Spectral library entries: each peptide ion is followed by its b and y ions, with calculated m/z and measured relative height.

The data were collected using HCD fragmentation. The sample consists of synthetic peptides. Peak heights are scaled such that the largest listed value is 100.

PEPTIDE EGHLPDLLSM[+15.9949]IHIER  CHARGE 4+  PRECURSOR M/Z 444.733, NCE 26
[175.119, 4%] y1;[277.656, 6%] y4^2;[304.162, 6%] y2;[324.130, 9%] b3;[334.198, 5%] y5^2;[338.852, 3%] y8^3;[407.716, 10%] y6^2;[417.246, 10%] y3;
[437.214, 11%] b4;[447.239, 2%] y11^3;[451.232, 100%] y7^2;[507.774, 47%] y8^2;[549.628, 1%] y14^3;[554.305, 22%] y4;[564.316, 6%] y9^2;[621.829, 2%] y10^2;
[649.294, 15%] b6;[667.389, 15%] y5;[670.356, 1%] y11^2;[762.378, 13%] b7;[814.424, 2%] y6;[901.456, 4%] y7

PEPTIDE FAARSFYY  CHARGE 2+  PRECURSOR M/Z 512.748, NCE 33
[182.081, 91%] y1;[219.113, 19%] b2;[290.150, 2%] b3;[345.145, 21%] y2;[446.251, 12%] b4;[533.283, 21%] b5;[680.352, 100%] b6;[735.346, 8%] y5;
[806.383, 90%] y6;[843.415, 69%] b7;[877.420, 67%] y7

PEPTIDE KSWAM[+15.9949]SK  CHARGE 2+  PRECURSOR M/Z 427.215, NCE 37
[147.113, 63%] y1;[216.134, 47%] b2;[234.145, 100%] y2;[363.168, 10%] y6^2;[381.180, 73%] y3;[452.217, 83%] y4;[473.251, 10%] b4;[620.286, 3%] b5;
[638.297, 30%] y5;[707.318, 7%] b6;[725.329, 50%] y6

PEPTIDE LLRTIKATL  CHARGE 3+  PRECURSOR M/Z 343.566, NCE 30
[132.102, 49%] y1;[233.150, 54%] y2;[383.277, 8%] b3;[398.774, 11%] b7^2;[401.761, 58%] y7^2;[432.282, 15%] y4;[449.298, 41%] b8^2;[458.303, 100%] y8^2;
[484.324, 36%] b4;[597.408, 16%] b5;[725.503, 15%] b6;[802.515, 9%] y7

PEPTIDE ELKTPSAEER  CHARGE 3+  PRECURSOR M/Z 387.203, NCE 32
[175.119, 56%] y1;[252.624, 1%] y4^2;[304.162, 99%] y2;[344.667, 8%] y6^2;[371.229, 2%] b3;[433.204, 92%] y3;[472.277, 7%] b4;[504.241, 100%] y4;
[591.273, 55%] y5;[688.326, 27%] y6;[789.374, 4%] y7

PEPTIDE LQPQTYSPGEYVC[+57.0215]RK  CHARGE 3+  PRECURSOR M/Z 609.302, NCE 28
[242.150, 28%] b2;[363.192, 2%] y5^2;[463.245, 2%] y3;[504.750, 4%] y8^2;[548.266, 3%] y9^2;[562.313, 2%] y4;[629.798, 3%] y10^2;[680.322, 12%] y11^2;
[725.376, 3%] y5;[744.351, 6%] y12^2;[792.877, 100%] y13^2;[911.440, 1%] y7;[1008.493, 9%] y8;[1095.525, 5%] y9;[1258.589, 2%] y10;[1359.636, 5%] y11

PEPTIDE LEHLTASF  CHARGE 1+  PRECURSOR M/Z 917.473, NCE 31
[380.193, 100%] b3;[493.277, 25%] b4;[594.325, 17%] b5;[665.362, 17%] b6;[675.346, 10%] y6;[752.394, 4%] b7

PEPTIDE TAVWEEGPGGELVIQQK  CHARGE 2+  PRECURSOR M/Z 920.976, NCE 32
[147.113, 12%] y1;[173.092, 79%] b2;[272.160, 55%] b3;[275.171, 29%] y2;[403.230, 42%] y3;[458.240, 29%] b4;[516.314, 100%] y4;[534.806, 11%] y10^2;
[563.317, 5%] y11^2;[587.282, 23%] b5;[615.382, 36%] y5;[627.838, 1%] y12^2;[716.325, 8%] b6;[728.466, 24%] y6;[773.346, 7%] b7;[785.399, 4%] y14^2;
[857.509, 8%] y7;[914.531, 19%] y8;[927.421, 2%] b9;[971.552, 13%] y9;[1068.605, 72%] y10;[1113.485, 3%] b11;[1125.626, 86%] y11;[1226.569, 3%] b12;
[1254.669, 40%] y12;[1325.637, 1%] b13;[1383.711, 29%] y13;[1569.791, 12%] y14

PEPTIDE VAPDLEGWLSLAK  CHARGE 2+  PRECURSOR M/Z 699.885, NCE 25
[171.113, 3%] b2;[218.150, 2%] y2;[418.266, 2%] y4;[531.350, 2%] y5;[614.832, 100%] y11^2;[625.319, 1%] b6;[650.351, 6%] y12^2;[774.451, 6%] y7;
[903.493, 4%] y8;[1016.578, 3%] y9;[1131.604, 2%] y10;[1228.657, 7%] y11